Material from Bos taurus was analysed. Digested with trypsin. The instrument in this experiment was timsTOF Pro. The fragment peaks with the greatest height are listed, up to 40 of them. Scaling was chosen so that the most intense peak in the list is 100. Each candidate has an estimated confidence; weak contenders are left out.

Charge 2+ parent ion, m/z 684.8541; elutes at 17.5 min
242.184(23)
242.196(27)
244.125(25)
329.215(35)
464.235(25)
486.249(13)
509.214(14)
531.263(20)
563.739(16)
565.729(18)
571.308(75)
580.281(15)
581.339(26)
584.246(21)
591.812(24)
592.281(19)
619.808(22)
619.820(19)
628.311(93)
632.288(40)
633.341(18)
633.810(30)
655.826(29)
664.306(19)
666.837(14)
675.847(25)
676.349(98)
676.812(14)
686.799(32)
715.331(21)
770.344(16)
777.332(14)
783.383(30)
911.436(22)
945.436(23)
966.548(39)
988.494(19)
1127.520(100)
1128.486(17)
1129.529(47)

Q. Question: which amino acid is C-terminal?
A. Lysine (K)

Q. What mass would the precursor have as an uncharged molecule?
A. The m/z less the proton mass (1.00728), all multiplied by 2, is 1367.694 Da.

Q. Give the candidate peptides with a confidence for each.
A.
- IKSEQSDLSFSK (near certain)

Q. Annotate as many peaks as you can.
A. b2 at 242.184, b3 at 329.215, y5 at 581.339, y11-NH3 2+ at 619.808, y11 2+ at 628.311, parent-H2O 2+ at 675.847, parent-NH3 2+ at 676.349, y7 at 783.383, y8 at 911.436, b9 at 988.494, y10 at 1127.520

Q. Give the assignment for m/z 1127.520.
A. The peak at m/z 1127.520 is the ion y10, which here means the last 10 residues (SEQSDLSFSK), charge 1+.